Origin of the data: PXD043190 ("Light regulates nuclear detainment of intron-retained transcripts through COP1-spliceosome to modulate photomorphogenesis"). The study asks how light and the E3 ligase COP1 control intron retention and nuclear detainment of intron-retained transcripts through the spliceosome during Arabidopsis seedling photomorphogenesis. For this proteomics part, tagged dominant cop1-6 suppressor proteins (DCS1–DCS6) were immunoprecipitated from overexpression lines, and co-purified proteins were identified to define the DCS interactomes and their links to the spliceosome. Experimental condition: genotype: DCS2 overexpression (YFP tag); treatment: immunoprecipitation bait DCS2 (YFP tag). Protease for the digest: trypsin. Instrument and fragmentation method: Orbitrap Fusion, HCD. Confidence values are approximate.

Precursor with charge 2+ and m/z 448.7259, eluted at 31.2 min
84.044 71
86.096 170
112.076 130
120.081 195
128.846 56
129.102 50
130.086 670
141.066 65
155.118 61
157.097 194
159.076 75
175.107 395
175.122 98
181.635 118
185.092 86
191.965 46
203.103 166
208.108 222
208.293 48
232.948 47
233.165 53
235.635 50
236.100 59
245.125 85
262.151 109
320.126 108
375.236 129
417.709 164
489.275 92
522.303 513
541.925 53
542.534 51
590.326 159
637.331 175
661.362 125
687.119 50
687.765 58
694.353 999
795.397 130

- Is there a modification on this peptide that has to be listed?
  No.

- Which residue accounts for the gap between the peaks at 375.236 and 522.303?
  With a residue mass of 147.068, phenylalanine (F) matches the gap of 147.067.

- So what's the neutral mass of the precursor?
  It comes to 895.437 Da, via (m/z − 1.00728) × 2.

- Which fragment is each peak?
  175.12 [y1 +R]; 262.15 [y2 +S]; 375.24 [y3 +I]; 522.30 [y4 +F]; 637.33 [y5 +D]; 694.35 [y6 +G]; 795.40 [y7 +T]; 203.10 [b2 +TT]; 245.13 [y2-NH3]; 185.09 [b2-H2O]; 175.11 [a2]; 141.07 [internal TG-H2O]; 159.08 [internal TG]; 320.13 [internal GDF]; 86.10 [imm(L/I)]; 120.08 [imm(F)]

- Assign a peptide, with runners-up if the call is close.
  TTGDFISR
Estimated probability: 0.99

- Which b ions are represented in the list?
  b2.

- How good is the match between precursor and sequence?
  A theoretical m/z of 448.7272 puts the error at -3.0 ppm.

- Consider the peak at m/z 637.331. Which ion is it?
  m/z 637.331 represents y5, namely the last 5 residues (DFISR), charge 1+.